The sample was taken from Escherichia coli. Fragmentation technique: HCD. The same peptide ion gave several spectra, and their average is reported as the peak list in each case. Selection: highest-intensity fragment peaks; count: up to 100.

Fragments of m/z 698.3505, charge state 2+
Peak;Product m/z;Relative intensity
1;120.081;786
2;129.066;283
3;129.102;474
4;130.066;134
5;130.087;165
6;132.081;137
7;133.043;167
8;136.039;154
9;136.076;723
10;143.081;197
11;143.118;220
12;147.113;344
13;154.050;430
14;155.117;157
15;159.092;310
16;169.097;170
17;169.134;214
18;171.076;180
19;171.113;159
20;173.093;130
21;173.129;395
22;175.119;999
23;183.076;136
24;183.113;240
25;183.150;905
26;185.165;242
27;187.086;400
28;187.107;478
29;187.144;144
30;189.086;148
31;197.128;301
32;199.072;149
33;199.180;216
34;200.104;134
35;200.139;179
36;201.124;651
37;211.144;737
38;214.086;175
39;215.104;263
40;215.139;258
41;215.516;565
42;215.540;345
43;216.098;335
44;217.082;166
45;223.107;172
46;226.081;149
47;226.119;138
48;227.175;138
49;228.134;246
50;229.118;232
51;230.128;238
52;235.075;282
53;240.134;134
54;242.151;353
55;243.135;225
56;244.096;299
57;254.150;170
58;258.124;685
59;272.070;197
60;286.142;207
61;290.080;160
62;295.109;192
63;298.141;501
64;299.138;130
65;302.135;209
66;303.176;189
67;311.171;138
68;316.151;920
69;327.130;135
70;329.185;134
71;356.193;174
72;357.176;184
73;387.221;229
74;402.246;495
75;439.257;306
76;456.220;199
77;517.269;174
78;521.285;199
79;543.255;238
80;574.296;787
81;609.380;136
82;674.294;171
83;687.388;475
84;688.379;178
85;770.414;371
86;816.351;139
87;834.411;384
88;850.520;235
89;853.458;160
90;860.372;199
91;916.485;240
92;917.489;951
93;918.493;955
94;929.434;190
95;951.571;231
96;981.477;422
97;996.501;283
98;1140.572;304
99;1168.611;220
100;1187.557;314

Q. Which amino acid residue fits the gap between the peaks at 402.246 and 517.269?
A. Spacing 115.023 -> aspartate (D), residue mass 115.027.

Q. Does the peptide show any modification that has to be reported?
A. Yes, record oxidation on M6.

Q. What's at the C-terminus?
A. R, arginine.

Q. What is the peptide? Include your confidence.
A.
- LSDVFM[Oxidation]IGDVQR - near certain

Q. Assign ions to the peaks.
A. 175.119 is y1 +R | 303.176 is y2 +Q | 402.246 is y3 +V | 517.269 is y4 +D | 574.296 is y5 +G | 687.388 is y6 +I | 834.411 is y7 +M[Oxidation] | 981.477 is y8 +F | 201.124 is b2 +LS | 316.151 is b3 +D | 770.414 is y7-CH4SO | 917.489 is y8-CH4SO | 183.113 is b2-H2O | 298.141 is b3-H2O | 173.129 is a2 | 286.142 is internal IGD | 302.135 is internal SDV | 120.081 is immonium F | 688.379 is y6 M+1 | 918.493 is y8-CH4SO M+1

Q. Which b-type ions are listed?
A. b2 and b3.

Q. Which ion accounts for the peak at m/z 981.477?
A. m/z 981.477 represents y8, namely the last 8 residues (FMIGDVQR), charge 1+.